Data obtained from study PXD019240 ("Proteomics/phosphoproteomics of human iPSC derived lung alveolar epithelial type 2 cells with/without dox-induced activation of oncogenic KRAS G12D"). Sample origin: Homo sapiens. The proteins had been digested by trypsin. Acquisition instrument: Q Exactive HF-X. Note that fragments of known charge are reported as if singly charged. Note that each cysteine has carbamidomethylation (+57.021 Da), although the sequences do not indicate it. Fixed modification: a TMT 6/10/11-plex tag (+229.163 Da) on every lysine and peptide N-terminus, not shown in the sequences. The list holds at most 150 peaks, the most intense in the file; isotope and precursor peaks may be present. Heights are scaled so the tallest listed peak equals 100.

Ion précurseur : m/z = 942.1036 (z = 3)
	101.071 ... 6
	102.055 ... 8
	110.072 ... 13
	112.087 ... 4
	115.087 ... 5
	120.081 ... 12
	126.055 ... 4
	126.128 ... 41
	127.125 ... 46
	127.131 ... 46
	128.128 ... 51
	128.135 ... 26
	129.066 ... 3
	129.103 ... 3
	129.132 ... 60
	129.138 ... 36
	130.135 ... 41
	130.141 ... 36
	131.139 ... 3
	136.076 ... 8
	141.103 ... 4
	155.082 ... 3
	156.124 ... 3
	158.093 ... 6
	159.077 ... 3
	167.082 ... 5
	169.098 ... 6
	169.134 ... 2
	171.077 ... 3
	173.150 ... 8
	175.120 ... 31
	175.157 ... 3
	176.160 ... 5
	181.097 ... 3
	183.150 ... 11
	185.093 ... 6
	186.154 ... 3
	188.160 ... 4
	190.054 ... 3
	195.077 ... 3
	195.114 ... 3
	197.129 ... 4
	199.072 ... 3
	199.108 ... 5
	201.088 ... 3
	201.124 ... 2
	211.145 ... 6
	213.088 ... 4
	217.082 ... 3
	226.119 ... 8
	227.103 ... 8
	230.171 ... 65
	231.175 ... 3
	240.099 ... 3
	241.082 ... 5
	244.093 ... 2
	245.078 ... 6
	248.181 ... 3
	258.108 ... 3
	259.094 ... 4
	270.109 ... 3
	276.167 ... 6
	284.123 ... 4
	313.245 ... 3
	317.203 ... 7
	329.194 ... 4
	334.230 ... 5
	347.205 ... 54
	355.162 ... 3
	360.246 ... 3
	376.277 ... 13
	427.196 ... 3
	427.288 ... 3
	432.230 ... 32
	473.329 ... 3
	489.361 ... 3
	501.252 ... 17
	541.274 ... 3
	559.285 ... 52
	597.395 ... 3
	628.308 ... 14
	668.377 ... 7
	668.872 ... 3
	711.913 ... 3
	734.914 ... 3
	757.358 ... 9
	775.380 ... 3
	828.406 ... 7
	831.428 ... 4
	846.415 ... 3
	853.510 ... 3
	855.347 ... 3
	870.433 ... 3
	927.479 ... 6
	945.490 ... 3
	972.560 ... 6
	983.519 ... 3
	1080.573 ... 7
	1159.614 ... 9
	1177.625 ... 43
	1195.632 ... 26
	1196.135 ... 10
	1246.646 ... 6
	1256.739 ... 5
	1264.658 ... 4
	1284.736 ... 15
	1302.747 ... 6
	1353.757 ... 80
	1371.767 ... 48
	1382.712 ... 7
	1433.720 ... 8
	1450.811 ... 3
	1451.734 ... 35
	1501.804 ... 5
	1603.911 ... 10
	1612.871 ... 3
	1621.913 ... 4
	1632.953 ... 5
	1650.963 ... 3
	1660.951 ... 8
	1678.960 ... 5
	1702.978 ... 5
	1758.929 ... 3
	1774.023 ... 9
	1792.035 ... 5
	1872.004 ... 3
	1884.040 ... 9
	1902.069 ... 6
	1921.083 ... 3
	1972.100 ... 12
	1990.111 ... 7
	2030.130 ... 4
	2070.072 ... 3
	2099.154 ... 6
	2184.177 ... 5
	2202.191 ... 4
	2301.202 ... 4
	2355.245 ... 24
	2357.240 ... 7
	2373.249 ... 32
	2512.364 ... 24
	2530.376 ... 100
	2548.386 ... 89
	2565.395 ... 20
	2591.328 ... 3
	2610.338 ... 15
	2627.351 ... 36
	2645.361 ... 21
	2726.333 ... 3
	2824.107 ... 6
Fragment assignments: y1 = 175.120 | y2 = 276.167 | y3 = 347.205 | y5 = 559.285 | b1 = 317.203 | b2 = 432.230 | b5 = 855.347 | b8 = 1382.712 | y1-NH3 = 158.093 | y3-H2O = 329.194 | y5-H2O = 541.274 | y6-H3PO4 = 628.308 | y8-H3PO4 = 870.433 | y9-H3PO4 = 983.519 | y10-H3PO4 = 1080.573 | y11-H3PO4 = 1177.625 | b3-H3PO4 = 501.252 | b6-H3PO4 = 828.406 | b7-H3PO4 = 927.479 | b8-H3PO4 = 1284.736 | b9-H3PO4 = 1451.734 | b12-H3PO4 = 1758.929 | b13-H3PO4 = 1872.004 | internal-PDA = 284.123 | immonium Q = 101.071 | immonium E = 102.055 | immonium R-NH3 = 112.087 | cleaved tag = 230.171 | reporter = 126.128 | reporter = 127.125 | reporter = 127.131 | reporter = 128.128 | reporter = 128.135 | reporter = 129.132 | reporter = 129.138 | reporter = 130.135 | reporter = 130.141 | reporter = 131.139 | cleaved tag iso1 = 231.175
Call: SDS[+79.9663]QQAVKS[+79.9663]PPLLES[+79.9663]PDATR
How sure: 90%
Chemical formula: C105[13C]8H191N28[15N]2O47P3
Theoretical neutral mass: 2823.2900 Da
Error: -0.4 ppm
Intensity explained: 46%
Bonds covered: 8 of 19
From protein: Sorting nexin-17 (SNX17, Q15036)
Species: Homo sapiens
Observed mass: 2823.289 Da
Stretches of unproven order: S3-Q5, A6-K8, S9-S15, P16-D17